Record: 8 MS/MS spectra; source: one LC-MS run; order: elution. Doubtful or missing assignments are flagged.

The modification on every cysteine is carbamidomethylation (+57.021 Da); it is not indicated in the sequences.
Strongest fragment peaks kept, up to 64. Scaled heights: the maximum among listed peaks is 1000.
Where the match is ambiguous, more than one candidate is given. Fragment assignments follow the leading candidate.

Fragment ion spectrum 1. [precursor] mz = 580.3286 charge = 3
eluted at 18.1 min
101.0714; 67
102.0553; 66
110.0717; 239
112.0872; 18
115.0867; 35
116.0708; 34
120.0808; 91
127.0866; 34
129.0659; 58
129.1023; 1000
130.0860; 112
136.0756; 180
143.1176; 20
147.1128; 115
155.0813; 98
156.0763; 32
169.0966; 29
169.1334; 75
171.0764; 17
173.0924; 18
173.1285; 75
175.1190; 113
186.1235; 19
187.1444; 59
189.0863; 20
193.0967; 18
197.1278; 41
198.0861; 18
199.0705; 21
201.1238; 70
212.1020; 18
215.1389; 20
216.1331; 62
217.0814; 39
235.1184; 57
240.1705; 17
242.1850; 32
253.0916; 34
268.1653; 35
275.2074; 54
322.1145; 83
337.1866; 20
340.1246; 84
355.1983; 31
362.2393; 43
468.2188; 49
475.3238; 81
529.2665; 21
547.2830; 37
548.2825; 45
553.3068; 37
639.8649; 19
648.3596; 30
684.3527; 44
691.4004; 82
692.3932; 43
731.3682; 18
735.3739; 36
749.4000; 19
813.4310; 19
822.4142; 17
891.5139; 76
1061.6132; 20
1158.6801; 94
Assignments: 110.0717 is immonium H, 129.1023 is y1-H2O+, 130.0860 is y1-NH3+, 147.1128 is y1+, 242.1850 is b2+, 268.1653 is PGI internal, 275.2074 is y2+, 322.1145 is SDH-H2O internal, 340.1246 is SDH internal, 355.1983 is PGIS internal, 362.2393 is y3+, 468.2188 is KSDH internal, 475.3238 is y4+, 639.8649 is y12-NH3++, 648.3596 is y12++, 691.4004 is y6+, 735.3739 is b7+, 749.4000 is y14++, 813.4310 is y15++, 891.5139 is y8+, 1061.6132 is y10+, 1158.6801 is y11+
Candidates, best first:
1. IKSDHPGISITDLSKK (high, 99%)

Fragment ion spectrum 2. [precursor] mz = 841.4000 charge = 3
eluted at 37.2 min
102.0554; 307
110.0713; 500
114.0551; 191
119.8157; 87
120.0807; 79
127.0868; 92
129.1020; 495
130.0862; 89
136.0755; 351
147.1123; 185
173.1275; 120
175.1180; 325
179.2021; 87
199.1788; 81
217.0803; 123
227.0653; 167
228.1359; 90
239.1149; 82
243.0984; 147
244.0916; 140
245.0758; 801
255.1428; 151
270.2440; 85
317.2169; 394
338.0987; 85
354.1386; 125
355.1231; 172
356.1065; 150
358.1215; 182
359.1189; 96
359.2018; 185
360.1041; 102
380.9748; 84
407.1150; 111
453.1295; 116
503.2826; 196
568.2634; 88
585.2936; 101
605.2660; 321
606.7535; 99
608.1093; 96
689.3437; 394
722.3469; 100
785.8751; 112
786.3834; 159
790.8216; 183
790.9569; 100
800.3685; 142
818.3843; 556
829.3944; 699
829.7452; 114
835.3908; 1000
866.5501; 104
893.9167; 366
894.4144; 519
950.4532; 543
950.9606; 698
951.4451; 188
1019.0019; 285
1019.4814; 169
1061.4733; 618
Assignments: 102.0554 is immonium E, 110.0713 is immonium H, 136.0755 is immonium Y, 175.1180 is y1+, 217.0803 is ES internal, 239.1149 is b2-H2O+, 244.0916 is QD internal, 255.1428 is y2-NH3+, 354.1386 is b3-H2O+, 355.1231 is b3-NH3+, 359.2018 is y3+, 568.2634 is y5-NH3+, 585.2936 is y5+, 605.2660 is b5-NH3+, 722.3469 is b12-NH3++, 785.8751 is y13++, 786.3834 is y13++ iso1, 829.3944 is y14++, 835.3908 is y7+, 893.9167 is y15++, 894.4144 is y15++ iso1, 950.4532 is y16++, 950.9606 is y16++ iso1, 951.4451 is b8+, 1019.0019 is y17++, 1061.4733 is y9+
Candidates, best first:
1. QQDLHLESPQRQPEYSPESPR as its M+1 isotope (low, 50%)
2. QQ(+0.98)DLHLESPQRQPEYSPESPR (very low, 20%)
3. Q(+0.98)QDLHLESPQRQPEYSPESPR (very low, 10%)

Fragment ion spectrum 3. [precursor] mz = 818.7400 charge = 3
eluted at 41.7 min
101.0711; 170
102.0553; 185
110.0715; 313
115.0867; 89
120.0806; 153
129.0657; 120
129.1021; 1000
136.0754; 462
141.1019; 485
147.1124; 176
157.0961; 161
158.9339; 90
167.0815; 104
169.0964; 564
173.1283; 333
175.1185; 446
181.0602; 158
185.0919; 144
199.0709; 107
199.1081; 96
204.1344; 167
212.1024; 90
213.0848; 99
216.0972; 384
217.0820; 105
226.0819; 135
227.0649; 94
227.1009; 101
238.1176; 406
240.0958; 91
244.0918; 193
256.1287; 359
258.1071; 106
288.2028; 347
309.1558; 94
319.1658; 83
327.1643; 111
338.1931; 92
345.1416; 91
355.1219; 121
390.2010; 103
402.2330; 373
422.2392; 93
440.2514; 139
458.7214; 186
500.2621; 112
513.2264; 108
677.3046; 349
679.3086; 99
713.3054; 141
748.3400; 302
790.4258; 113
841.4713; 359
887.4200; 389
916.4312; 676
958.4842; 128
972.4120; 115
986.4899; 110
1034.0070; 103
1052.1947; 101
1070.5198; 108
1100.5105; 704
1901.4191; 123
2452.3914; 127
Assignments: 102.0553 is immonium E, 129.1021 is y1-H2O+, 147.1124 is y1+, 204.1344 is y2+, 238.1176 is PSA-H2O internal, 244.0918 is ADG internal, 256.1287 is PSA internal, 319.1658 is y3+, 327.1643 is APAS internal, 390.2010 is y4+, 402.2330 is b4+, 440.2514 is PSALA internal, 458.7214 is y10++, 677.3046 is y7+, 748.3400 is y8+, 841.4713 is b9+, 916.4312 is y10+, 1100.5105 is y12+
Candidates, best first:
1. SSKVPSALAPASQ(+0.98)EPSPAASAEADGK (low, 45%)
2. SSKVPSALAPASQEPSPAASAEADGK as its M+1 isotope (low, 45%)

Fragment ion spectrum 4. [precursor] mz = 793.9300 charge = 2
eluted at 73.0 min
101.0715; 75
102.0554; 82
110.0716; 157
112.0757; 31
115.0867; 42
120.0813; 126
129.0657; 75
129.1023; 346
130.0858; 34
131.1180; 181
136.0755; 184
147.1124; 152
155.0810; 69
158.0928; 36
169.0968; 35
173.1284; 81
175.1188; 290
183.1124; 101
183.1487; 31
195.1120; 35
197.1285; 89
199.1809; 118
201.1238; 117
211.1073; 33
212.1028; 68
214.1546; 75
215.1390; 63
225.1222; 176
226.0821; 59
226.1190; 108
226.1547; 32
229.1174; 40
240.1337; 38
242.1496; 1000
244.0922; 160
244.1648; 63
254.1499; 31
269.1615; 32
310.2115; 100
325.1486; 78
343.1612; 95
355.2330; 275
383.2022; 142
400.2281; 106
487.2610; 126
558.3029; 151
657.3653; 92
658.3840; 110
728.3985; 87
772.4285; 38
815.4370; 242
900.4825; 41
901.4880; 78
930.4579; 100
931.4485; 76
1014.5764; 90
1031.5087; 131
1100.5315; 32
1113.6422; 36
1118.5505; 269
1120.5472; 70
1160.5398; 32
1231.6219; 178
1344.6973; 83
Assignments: 101.0715 is immonium Q, 158.0928 is y1-NH3+, 173.1284 is IS-CO internal, 175.1188 is y1+, 183.1124 is IS-H2O internal, 201.1238 is IS internal, 214.1546 is a2+, 225.1222 is b2-NH3+, 226.1190 is PQ internal, 242.1496 is b2+, 355.2330 is b3+, 383.2022 is y3-NH3+, 400.2281 is y3+, 487.2610 is y4+, 558.3029 is y5+, 657.3653 is y6+, 728.3985 is y7+, 815.4370 is y8+, 930.4579 is y9+, 1031.5087 is y10+, 1100.5315 is y11-H2O+, 1118.5505 is y11+, 1231.6219 is y12+, 1344.6973 is y13+
Candidates, best first:
1. IQIISTDSAVASPQR as its M+1 isotope (fairly high, 90%)

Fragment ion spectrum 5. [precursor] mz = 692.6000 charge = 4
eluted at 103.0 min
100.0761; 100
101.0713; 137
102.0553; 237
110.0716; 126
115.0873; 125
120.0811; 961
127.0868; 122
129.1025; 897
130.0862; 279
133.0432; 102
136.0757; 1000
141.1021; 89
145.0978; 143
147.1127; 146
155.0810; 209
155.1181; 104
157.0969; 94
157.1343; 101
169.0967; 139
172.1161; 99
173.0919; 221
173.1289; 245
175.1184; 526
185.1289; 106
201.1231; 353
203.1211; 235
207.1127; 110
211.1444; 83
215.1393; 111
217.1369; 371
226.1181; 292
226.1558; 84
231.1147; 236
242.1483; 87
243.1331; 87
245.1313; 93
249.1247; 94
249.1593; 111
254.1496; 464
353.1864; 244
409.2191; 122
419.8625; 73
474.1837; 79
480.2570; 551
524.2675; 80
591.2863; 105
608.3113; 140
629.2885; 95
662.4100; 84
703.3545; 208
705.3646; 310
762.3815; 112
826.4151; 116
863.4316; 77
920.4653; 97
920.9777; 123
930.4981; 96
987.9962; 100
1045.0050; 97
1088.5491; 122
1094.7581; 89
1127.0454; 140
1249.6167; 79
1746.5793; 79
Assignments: 101.0713 is immonium Q, 120.0811 is immonium F, 136.0757 is immonium Y, 141.1021 is PA-CO internal, 145.0978 is a2+, 155.0810 is b2-H2O+, 169.0967 is PA internal, 173.0919 is b2+, 173.1289 is TV-CO internal, 175.1184 is y1+, 201.1231 is TV internal, 211.1444 is LP internal, 226.1181 is PQ internal, 254.1496 is b3-H2O+, 353.1864 is y6++, 409.2191 is y3+, 480.2570 is y4+, 591.2863 is y5-NH3+, 608.3113 is y5+, 705.3646 is y6+, 762.3815 is y7+, 863.4316 is y8+, 920.4653 is y9+, 1088.5491 is y11+
Candidates, best first:
1. ATVM(+15.99)LYDDGNKRWLPAGTGPQAFSR (fairly high, 90%)

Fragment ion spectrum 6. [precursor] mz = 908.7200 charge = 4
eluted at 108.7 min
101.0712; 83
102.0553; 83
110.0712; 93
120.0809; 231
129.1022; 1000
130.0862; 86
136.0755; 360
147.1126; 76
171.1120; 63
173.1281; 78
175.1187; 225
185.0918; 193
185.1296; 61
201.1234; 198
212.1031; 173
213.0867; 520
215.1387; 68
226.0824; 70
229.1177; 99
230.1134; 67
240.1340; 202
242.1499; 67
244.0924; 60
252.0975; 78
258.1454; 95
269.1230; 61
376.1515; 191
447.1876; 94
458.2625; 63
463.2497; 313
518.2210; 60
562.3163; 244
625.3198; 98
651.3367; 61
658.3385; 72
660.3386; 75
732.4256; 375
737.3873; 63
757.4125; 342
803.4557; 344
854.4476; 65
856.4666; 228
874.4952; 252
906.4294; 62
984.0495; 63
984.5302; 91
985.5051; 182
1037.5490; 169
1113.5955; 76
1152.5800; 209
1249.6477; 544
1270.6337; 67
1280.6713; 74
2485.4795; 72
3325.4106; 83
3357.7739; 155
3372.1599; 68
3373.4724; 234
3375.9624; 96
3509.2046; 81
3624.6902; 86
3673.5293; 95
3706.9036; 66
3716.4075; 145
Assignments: 101.0712 is immonium Q, 102.0553 is immonium E, 129.1022 is y1-H2O+, 130.0862 is y1-NH3+, 136.0755 is immonium Y, 147.1126 is y1+, 171.1120 is GL internal, 173.1281 is TV-CO internal, 185.0918 is PD-CO internal, 201.1234 is TV internal, 212.1031 is TQ-H2O internal, 213.0867 is PD internal, 215.1387 is TL internal, 229.1177 is LD internal, 230.1134 is TQ internal, 242.1499 is AGL internal, 258.1454 is y2-NH3+, 376.1515 is PDY internal, 447.1876 is PDYA internal, 458.2625 is b4+, 463.2497 is y4+, 518.2210 is PDYAA internal, 562.3163 is y5+, 625.3198 is y12++, 658.3385 is b6+, 732.4256 is y7+, 757.4125 is b7+, 803.4557 is y8+, 856.4666 is b8+, 874.4952 is y9+, 984.0495 is b18++, 985.5051 is b9+, 1037.5490 is y10+, 1113.5955 is b10+, 1152.5800 is y11+, 1249.6477 is y12+
Candidates, best first:
1. KTLDAEVVEKPAKEETVVEN(+0.98)ATPDYAAGLVSTQK (medium, 80%)
2. KTLDAEVVEKPAKEETVVENATPDYAAGLVSTQK as its M+1 isotope (very low, 10%)

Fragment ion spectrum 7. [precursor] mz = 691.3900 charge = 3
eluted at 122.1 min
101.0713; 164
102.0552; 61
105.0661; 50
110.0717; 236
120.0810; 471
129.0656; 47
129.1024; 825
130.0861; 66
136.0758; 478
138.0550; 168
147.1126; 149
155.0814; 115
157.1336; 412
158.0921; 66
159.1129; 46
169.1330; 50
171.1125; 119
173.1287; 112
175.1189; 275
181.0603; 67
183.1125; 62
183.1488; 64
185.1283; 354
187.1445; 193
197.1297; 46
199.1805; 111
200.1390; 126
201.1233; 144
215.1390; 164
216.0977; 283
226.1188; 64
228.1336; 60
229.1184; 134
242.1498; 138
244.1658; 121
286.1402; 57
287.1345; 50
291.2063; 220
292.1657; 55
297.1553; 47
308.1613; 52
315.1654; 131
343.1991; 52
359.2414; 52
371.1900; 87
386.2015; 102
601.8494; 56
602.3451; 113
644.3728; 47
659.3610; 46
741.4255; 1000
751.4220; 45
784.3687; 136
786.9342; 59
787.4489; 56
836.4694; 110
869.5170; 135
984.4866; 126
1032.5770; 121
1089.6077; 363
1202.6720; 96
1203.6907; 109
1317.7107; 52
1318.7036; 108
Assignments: 101.0713 is immonium Q, 102.0552 is immonium E, 136.0758 is immonium Y, 157.1336 is a2+, 158.0921 is y1-NH3+, 175.1189 is y1+, 185.1283 is b2+, 242.1498 is VAA internal, 244.1658 is a3+, 286.1402 is DLG internal, 287.1345 is ASQ internal, 297.1553 is SQV-H2O internal, 315.1654 is SQV internal, 359.2414 is y3+, 371.1900 is AALD internal, 386.2015 is ASQV internal, 601.8494 is y11++, 644.3728 is y6+, 659.3610 is y12++, 741.4255 is y7+, 751.4220 is y14++, 786.9342 is y15++, 836.4694 is y16++, 869.5170 is y8+, 1032.5770 is y9+, 1089.6077 is y10+, 1202.6720 is y11+, 1317.7107 is y12+, 1318.7036 is y12+ iso1
Candidates, best first:
1. IASQVAALDLGYKPGVEAIR as its M+1 isotope (fairly high, 90%)

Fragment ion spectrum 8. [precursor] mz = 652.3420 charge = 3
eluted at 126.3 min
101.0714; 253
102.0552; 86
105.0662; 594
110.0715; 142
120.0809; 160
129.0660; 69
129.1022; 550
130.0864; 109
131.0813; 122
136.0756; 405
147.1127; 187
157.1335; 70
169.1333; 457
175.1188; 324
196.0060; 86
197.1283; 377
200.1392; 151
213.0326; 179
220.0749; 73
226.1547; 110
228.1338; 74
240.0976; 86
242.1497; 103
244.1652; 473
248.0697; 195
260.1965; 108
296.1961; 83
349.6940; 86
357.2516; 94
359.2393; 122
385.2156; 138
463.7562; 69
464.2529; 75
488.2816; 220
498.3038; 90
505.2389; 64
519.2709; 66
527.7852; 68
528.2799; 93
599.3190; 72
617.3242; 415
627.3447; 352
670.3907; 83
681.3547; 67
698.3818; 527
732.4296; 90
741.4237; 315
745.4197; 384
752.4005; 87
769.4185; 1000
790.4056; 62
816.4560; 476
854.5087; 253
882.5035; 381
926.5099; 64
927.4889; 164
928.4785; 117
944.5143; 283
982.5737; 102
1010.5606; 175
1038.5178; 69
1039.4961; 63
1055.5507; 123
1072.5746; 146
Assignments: 101.0714 is immonium Q, 102.0552 is immonium E, 175.1188 is y1+, 242.1497 is GAL internal, 359.2393 is y3+, 463.7562 is y8-H2O++, 488.2816 is y4+, 527.7852 is y9-H2O++, 528.2799 is y9-NH3++, 599.3190 is y5-H2O+, 617.3242 is y5+, 745.4197 is y6+, 769.4185 is y14-H2O++, 816.4560 is y7+, 926.5099 is y8-H2O+, 927.4889 is y8-NH3+, 944.5143 is y8+, 1055.5507 is y9-NH3+, 1072.5746 is y9+
Candidates, best first:
1. (+42.01)-LDELEGALQQAKEELAR (high, 99%)

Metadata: The biological material was derived from Homo sapiens. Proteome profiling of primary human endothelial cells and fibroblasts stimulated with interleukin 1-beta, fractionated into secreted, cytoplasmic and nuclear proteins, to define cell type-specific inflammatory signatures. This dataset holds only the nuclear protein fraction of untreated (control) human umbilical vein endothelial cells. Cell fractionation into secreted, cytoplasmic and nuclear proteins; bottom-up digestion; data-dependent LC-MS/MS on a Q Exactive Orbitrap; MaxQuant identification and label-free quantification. Sample conditions: strain: primary human umbilical vein endothelial cells (HUVEC); material: cells; extract: nuclear protein fraction; treatment: untreated control; method: Q Exactive, data-dependent label-free. The digestion used trypsin. How were the ions fragmented? By HCD.